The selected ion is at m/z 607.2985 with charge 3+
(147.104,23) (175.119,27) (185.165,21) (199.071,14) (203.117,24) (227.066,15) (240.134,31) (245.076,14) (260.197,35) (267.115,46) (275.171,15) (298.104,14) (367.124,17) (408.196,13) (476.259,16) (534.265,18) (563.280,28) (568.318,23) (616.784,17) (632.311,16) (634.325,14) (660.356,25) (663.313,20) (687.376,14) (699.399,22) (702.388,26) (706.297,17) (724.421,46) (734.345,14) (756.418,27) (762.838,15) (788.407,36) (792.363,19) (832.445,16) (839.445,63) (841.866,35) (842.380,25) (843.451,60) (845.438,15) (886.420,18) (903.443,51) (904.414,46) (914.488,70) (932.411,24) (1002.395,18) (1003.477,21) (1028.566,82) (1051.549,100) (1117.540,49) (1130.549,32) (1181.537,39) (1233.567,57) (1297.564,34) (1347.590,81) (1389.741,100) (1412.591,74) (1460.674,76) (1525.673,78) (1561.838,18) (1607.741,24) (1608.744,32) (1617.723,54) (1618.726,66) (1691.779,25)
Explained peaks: y2 +IK 260.197, y7 699.399, y8 +G 756.418, y9 +S 843.451, y10 +A 914.488, y11 +H 1051.549, y15 1389.741, y17 2+ +AD 788.407, b2 +ED 245.076, b2-H2O 227.066, b3-H2O 298.104, int PAA 240.134, int PAAVH 476.259
Top candidate: EDADPAAVHASGPGLGDIK (prob. 90%)
Formula: C77H122N22O29
Calculated monoisotopic mass: 1818.8748 Da
Mass error: -0.6 ppm
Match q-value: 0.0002
From protein: Filamin (g.36525, A0A1B6FZI9)
Position in protein: 52-70
Neutral mass: 1818.874 Da
Probable co-eluting peptide: M(ox)FLDDYDDRPVM(ox)NR/3 at m/z 606.93, with y1 175.119, b3 408.196, y5 632.311, y7 903.443, y9 1181.537

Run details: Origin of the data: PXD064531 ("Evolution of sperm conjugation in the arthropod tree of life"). Recorded for this sample: organism: Cuerna striata; material: spermatostyles (pooled from several males); extract: SDS-PAGE gel slice, in-gel tryptic digest; fraction: gel slice 2. Digested with trypsin. Acquired on Orbitrap Fusion Lumos.